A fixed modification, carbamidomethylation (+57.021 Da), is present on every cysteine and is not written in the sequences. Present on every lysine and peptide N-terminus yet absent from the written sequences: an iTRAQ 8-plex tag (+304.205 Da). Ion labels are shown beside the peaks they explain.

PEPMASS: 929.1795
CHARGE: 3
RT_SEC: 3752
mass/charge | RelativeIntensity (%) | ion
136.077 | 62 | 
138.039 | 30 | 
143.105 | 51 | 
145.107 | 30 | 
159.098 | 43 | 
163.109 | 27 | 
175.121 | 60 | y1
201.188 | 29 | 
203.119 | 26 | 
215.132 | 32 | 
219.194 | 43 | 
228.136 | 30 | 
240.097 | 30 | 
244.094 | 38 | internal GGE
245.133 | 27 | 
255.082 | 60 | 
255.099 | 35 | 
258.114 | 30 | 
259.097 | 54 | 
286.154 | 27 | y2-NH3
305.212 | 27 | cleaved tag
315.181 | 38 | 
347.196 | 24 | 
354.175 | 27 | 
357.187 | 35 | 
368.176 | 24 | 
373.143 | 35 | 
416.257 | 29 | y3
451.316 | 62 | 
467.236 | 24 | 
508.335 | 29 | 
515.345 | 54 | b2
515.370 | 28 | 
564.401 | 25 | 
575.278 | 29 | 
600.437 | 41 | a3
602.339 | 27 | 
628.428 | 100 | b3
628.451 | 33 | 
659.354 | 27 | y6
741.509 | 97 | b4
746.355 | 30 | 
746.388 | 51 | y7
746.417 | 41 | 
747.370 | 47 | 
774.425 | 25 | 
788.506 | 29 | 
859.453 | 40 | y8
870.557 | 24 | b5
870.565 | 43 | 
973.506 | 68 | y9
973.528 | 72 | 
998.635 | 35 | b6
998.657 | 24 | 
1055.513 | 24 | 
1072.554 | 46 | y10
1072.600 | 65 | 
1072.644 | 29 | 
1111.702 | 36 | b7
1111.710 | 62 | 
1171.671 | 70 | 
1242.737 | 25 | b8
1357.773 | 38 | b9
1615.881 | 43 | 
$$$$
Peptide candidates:
1. PLLIEQLMDQEVVNLSGGELQR (99%)
Chemical formula: C114[13C]7H205N32[15N]O39S
Monoisotopic mass: 2784.4998 Da
Order not fixed by the main ion series: P1-L2, Q10-V12, G17-E19, L20-Q21

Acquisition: The sample material stems from Arachis hypogaea. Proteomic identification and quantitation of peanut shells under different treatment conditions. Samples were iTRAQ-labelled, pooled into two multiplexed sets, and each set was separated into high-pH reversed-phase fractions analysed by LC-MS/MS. The sample: run type: fraction series; material: shell; extract: high-pH reversed-phase peptide fraction; itraq channels: mixed treatment conditions. enzyme=trypsin. Data acquired on TripleTOF 5600.